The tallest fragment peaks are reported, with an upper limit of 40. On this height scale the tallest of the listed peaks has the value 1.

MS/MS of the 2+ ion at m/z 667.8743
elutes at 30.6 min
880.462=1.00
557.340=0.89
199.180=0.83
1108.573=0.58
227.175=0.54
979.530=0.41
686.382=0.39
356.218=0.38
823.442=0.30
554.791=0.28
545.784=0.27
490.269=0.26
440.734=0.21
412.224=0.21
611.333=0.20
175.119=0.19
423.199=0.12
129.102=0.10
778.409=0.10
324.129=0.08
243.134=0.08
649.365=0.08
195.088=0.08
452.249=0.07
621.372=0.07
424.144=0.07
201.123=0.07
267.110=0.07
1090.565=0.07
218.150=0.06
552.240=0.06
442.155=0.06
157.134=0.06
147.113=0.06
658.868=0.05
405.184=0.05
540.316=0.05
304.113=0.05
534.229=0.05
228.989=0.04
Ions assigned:
ion	m/z
y(1)	175.119
int. GH	195.088
a(2)	199.180
b(2)	227.175
int. IE	243.134
int. HE	267.110
int. GHE	324.129
b(3)	356.218
y(7)++	412.224
int. EVGH	423.199
y(8)++	440.734
y(9)++	490.269
y(5)-NH3	540.316
y(10)-H2O++	545.784
y(10)++	554.791
y(5)	557.340
y(11)++	611.333
a(6)	621.372
b(6)	649.365
parent-H2O++	658.868
y(6)	686.382
b(7)	778.409
y(7)	823.442
y(8)	880.462
y(9)	979.530
y(10)-H2O	1090.565
y(10)	1108.573
Possible sequences: {"LIEVGHEPATIR": "99%"}
PTMs: none | Theoretical neutral mass: 1333.7354 Da | Explained intensity: 91% | Cleavages seen: 8 of 11 | Order not fixed by the main ion series: P8-I11

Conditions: Sample details: organism: Metallosphaera javensis; material: whole cells; treatment: none (host monoculture). Digested with trypsin. Run on Orbitrap Exploris 480, fragmented with HCD.